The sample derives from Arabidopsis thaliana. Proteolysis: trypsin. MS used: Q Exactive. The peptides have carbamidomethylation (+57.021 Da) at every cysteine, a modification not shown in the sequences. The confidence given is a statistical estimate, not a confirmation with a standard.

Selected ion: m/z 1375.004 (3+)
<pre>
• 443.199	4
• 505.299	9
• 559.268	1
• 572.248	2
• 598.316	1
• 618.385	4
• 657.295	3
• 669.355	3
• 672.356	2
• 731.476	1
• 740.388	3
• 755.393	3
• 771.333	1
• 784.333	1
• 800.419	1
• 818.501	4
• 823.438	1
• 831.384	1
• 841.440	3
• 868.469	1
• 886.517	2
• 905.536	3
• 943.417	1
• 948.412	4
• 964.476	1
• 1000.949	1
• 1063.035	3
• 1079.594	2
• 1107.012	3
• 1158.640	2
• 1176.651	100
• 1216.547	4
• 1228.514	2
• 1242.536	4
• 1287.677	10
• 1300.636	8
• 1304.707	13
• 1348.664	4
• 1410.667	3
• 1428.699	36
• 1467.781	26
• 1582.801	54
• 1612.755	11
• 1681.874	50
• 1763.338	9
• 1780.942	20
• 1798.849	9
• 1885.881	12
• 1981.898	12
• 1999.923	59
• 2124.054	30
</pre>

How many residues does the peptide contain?
39 residues.

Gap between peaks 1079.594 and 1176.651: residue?
The match is proline (P): gap 97.057, residue mass 97.053.

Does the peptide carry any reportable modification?
No, none.

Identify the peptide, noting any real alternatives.
LVAGEQAATSEKDQPSWSNPDMVVDYQPSSSSLITIGSK
Confidence in the match: almost certain, 99%

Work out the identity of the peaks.
443.20 internal PDMV
505.30 y5
572.25 internal PSWSN
598.32 b6
618.39 y6
657.30 internal PDMVVD
669.36 b7
731.48 y7
740.39 b8
818.50 y8
823.44 b9-H2O
841.44 b9
905.54 y9
1079.59 y11
1158.64 y12-H2O
1176.65 y12
1287.68 y13-NH3
1300.64 b13
1304.71 y13
1410.67 b14-H2O
1428.70 b14
1467.78 y14
1582.80 y15
1612.76 b16
1681.87 y16
1763.34 y33++
1780.94 y17
1798.85 b17
1885.88 b18
1981.90 b19-H2O
1999.92 b19
2124.05 y20

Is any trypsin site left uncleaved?
Yes: after K12 (1 in all).